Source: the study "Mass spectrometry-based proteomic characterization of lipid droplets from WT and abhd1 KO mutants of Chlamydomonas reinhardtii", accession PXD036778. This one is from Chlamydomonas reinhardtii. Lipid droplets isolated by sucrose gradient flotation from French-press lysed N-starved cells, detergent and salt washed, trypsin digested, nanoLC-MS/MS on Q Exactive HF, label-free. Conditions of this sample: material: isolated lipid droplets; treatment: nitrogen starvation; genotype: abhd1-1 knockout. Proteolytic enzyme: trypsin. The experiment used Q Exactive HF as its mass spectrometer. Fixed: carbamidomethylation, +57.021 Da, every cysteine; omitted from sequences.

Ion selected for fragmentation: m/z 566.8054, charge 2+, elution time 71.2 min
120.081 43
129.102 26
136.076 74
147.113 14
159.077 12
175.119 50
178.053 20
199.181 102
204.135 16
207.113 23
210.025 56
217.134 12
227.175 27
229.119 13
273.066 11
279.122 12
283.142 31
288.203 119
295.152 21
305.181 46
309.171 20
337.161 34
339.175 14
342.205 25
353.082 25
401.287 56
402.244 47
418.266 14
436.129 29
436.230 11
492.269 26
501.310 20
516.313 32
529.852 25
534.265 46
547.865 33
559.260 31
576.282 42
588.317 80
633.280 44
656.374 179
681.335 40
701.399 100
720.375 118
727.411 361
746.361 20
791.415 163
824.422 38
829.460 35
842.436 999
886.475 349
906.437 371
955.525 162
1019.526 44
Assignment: LLDAGM[Oxidation]DIIR, very high, 99%
Modifications: oxidation on M6 | Theoretical neutral mass: 1131.5958 Da | Share of listed intensity explained: 64% | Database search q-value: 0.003 | Source protein: Pyruvate kinase (CHLRE_05g234700v5, A0A2K3DST4) | Protein positions: 739-748 | Species: Chlamydomonas reinhardtii | Measured neutral mass: 1131.596 Da | Order taken from the database: G5-M6
Annotated peaks: y1 at 175.119, a2 at 199.181, b2 at 227.175, y2 at 288.203, b3 at 342.205, y3 at 401.287, y4 at 516.313, y6-CH4SO at 656.374, y6 at 720.375, y7-CH4SO at 727.411, y7 at 791.415, y8-CH4SO at 842.436, y8 at 906.437, y9-CH4SO at 955.525, y9 at 1019.526